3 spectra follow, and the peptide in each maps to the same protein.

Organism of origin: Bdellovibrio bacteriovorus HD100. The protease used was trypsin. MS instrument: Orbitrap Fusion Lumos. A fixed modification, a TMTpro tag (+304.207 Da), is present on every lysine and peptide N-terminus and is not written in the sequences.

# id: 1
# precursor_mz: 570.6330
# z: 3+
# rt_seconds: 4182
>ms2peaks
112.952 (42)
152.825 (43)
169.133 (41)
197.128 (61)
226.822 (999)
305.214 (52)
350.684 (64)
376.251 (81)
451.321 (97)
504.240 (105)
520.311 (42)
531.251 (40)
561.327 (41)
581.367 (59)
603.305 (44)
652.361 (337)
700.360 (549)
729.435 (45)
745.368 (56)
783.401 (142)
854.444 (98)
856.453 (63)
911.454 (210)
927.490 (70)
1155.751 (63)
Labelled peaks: y4 at 504.240, y5 +V at 603.305, y6 +P at 700.360, y6(2+) at 350.684, y8 +GV at 856.453, y9 +A at 927.490, b1 +A at 376.251, b3 +FE at 652.361, b4 +M at 783.401, b5 +A at 854.444, b6 +G at 911.454, int. VP-CO at 169.133, int. VP at 197.128, whole tag at 305.214
Assignment: AFEMAGVPVEAER - 0.99

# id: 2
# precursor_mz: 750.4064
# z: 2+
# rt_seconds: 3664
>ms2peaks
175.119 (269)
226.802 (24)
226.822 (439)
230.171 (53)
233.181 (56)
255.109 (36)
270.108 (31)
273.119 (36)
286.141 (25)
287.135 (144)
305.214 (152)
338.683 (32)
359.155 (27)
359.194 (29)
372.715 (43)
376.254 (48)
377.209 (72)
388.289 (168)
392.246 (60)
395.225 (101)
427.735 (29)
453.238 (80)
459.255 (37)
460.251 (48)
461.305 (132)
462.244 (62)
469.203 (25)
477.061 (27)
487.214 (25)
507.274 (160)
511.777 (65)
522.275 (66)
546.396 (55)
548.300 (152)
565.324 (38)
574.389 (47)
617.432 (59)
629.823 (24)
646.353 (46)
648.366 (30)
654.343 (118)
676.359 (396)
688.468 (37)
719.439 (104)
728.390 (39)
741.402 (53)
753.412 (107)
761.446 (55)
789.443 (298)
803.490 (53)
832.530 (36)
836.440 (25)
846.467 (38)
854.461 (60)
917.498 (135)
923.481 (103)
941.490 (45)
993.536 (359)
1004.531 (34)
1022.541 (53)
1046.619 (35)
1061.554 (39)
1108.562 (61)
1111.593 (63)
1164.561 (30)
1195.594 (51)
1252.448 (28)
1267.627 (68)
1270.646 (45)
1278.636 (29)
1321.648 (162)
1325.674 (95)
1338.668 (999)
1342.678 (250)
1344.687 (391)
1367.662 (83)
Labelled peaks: y1 +R at 175.119, y4 +AVD at 460.251, y6 +SV at 646.353, y8 +VT at 846.467, y9 +F at 993.536, y10 +D at 1108.562, b1 +S at 392.246, b2 +D at 507.274, b3 +F at 654.343, b4 +V at 753.412, b5 +T at 854.461, b6 +S at 941.490, b8 +VA at 1111.593, y2-NH3 at 273.119, b5-H2O at 836.440, b6-H2O at 923.481, b7-H2O at 1022.541, parent-H2O(2+) at 741.402, int. AVD at 286.141, int. TSVA at 359.194, whole tag at 305.214
Assignment: SDFVTSVAVDR - 0.99

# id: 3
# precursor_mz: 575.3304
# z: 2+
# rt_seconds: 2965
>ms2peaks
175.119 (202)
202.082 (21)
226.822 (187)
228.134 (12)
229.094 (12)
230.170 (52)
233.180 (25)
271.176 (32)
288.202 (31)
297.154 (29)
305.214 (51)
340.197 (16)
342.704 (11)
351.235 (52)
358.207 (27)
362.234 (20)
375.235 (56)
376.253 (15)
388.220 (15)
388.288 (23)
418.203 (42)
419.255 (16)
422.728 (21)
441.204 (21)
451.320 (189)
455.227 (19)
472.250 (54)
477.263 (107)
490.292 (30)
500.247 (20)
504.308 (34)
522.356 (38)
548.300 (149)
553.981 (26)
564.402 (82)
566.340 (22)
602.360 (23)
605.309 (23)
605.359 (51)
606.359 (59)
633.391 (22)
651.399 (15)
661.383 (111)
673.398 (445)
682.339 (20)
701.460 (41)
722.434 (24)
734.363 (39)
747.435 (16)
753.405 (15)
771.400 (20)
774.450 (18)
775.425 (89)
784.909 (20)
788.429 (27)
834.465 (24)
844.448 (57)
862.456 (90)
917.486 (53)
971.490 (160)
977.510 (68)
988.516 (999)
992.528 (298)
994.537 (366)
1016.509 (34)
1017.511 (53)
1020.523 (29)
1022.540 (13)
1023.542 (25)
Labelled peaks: y1 +R at 175.119, y2 +L at 288.202, y3 +S at 375.235, y5 +LN at 602.360, y6 +A at 673.398, y7 +D at 788.429, b1 +G at 362.234, b2 +D at 477.263, b3 +A at 548.300, b4 +L at 661.383, b5 +N at 775.425, b6 +S at 862.456, y2-NH3 at 271.176, y3-NH3 at 358.207, y4-NH3 at 472.250, y7-NH3 at 771.400, b6-H2O at 844.448, a4 at 633.391, a5 at 747.435, a6 at 834.465, whole tag at 305.214
Assignment: GDALNSLR - 0.99
Another precursor seems to contribute: AGATPAQVAEAK [z=3] - y1 at 451.320, b3 at 504.308, y2 at 522.356, b4 at 605.359, y3 at 651.399, y4 at 722.434

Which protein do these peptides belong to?
Tetratricopeptide repeat protein (Bd3409, Q6MHX5).

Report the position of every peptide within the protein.
SDFVTSVAVDR (95-105), GDALNSLR (367-374), AFEMAGVPVEAER (674-686).

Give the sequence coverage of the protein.
The peptides include 32 of the 940 residues of the protein (3%).